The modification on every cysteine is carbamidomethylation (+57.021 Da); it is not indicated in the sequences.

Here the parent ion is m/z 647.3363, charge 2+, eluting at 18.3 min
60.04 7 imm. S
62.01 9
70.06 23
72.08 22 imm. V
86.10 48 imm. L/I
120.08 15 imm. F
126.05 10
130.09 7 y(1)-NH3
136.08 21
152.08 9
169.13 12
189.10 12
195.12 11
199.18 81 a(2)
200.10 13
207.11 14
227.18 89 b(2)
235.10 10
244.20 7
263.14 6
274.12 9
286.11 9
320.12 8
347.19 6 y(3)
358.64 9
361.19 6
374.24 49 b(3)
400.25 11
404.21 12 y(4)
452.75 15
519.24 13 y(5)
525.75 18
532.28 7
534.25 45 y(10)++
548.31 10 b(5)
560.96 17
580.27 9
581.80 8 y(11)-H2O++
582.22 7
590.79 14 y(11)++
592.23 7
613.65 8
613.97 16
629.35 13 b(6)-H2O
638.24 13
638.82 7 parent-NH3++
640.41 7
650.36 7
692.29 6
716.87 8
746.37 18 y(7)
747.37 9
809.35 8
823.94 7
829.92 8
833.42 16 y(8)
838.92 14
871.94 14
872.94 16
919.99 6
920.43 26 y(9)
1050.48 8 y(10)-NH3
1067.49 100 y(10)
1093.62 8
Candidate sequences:
1. LLFSSVQDGAEK, 99%
Mods: none; Elemental formula: C57H92N14O20; Mass error: -2.5 ppm; Bond coverage: 8 of 11; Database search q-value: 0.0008; Taxon: Equus caballus; Precursor neutral mass: 1292.658 Da; Order not shown by the fragments: V6-Q7, A10-K12

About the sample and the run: The origin of the sample is Equus caballus. Sample conditions: material: spermatozoa; method: reversed-phase UHPLC, positive ESI, Q-TOF, auto MS/MS, label-free. Proteins were cut into peptides with trypsin. Peptides were fragmented with CID.